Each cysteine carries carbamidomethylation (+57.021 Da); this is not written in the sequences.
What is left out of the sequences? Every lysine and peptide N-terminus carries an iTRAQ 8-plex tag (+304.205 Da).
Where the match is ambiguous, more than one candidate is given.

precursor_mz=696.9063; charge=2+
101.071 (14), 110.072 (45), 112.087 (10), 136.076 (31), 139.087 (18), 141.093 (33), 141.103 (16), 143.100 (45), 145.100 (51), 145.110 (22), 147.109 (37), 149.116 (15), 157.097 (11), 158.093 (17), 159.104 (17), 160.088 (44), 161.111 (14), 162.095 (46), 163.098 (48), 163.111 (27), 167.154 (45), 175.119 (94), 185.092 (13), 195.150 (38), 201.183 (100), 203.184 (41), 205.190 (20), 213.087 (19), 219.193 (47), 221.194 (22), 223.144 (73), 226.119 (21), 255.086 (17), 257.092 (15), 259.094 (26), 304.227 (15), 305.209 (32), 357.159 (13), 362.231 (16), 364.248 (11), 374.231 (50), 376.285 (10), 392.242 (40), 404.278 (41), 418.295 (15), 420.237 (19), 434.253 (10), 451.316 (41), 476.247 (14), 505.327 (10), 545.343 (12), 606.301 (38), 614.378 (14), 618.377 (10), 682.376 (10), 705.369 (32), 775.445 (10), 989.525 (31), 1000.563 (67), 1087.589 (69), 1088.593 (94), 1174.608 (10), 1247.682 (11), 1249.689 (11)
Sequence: VTILGETAER
Reliability: 0.90
Runners-up: n/a
Modified residues: only the fixed ones
Elemental formula: C53[13C]7H105N16[15N]O20
Matched intensity: 12%
Bond coverage: 4 of 9
Precursor neutral mass: 1391.798 Da
Peak labels: 112.087 [immonium R-NH3]; 158.093 [y1-NH3]; 175.119 [y1]; 376.285 [a1]; 404.278 [b1]; 476.247 [y4]; 505.327 [b2]; 989.525 [y9]

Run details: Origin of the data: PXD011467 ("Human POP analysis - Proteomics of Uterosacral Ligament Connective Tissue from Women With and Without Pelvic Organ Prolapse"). organism=Homo sapiens. enzyme=trypsin. The peptides were measured on Q Exactive.